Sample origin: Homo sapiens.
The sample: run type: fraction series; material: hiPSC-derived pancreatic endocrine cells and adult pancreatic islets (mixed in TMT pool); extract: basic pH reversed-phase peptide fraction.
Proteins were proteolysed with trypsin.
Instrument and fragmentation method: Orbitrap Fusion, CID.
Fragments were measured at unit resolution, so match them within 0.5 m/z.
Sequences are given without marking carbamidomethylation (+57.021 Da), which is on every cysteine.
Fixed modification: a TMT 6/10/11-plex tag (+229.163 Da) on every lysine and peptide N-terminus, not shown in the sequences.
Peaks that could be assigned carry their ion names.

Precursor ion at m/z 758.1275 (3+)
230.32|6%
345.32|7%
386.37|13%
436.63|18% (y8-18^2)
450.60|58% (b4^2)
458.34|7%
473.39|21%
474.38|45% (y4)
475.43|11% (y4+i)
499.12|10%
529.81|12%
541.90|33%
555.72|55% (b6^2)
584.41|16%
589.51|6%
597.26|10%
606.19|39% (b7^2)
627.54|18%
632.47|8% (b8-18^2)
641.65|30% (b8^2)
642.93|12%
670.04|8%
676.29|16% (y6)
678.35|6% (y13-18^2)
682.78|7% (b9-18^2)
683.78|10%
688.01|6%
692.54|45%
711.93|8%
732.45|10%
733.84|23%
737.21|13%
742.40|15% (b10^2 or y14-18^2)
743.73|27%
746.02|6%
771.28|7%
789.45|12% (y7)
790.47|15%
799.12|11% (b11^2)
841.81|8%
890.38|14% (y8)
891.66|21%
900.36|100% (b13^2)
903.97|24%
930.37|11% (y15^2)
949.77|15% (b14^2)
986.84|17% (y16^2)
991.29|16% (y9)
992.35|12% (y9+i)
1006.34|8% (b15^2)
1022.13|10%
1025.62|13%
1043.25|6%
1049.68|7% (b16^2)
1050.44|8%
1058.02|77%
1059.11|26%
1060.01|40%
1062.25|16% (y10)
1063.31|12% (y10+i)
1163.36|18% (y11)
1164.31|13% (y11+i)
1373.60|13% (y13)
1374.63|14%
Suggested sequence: ALKQPLTATTLSDVLSR (99%)
Mods: only the fixed ones; Calculated mass: 2271.3568 Da; Bond coverage: 13 of 16; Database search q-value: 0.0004; Neutral mass: 2271.361 Da